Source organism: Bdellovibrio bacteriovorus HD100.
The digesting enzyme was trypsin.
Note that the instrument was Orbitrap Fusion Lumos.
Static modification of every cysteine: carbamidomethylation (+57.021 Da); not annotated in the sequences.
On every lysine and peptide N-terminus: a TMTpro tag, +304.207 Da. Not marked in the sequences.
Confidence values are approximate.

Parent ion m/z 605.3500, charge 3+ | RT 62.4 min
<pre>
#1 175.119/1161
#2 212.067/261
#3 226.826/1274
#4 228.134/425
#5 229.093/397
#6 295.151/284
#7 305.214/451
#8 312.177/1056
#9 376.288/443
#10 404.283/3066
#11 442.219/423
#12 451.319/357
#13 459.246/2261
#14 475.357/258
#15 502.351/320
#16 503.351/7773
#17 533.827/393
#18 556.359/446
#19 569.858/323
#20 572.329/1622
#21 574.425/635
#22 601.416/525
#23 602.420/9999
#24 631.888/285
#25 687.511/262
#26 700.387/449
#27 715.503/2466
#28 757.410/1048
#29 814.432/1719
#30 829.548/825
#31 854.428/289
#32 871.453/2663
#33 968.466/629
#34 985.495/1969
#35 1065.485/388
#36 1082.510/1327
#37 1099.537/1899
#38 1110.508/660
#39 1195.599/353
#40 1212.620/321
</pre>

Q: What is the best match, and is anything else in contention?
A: VVVINNGGGQIFHR, probability 0.99

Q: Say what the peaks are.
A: 175.119 y1, 312.177 y2, 459.246 y3, 572.329 y4, 700.387 y5, 757.410 y6, 814.432 y7, 871.453 y8, 985.495 y9, 1099.537 y10, 1212.620 y11, 404.283 b1, 503.351 b2, 602.420 b3, 715.503 b4, 829.548 b5, 295.151 y2-NH3, 442.219 y3-NH3, 854.428 y8-NH3, 968.466 y9-NH3, 1082.510 y10-NH3, 1195.599 y11-NH3, 376.288 a1, 475.357 a2, 574.425 a3, 687.511 a4, 228.134 internal IN, 229.093 internal NN, 305.214 cleaved tag

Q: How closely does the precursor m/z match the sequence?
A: Computed m/z 605.3501, giving -0.1 ppm error.

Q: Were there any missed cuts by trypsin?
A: The peptide contains none.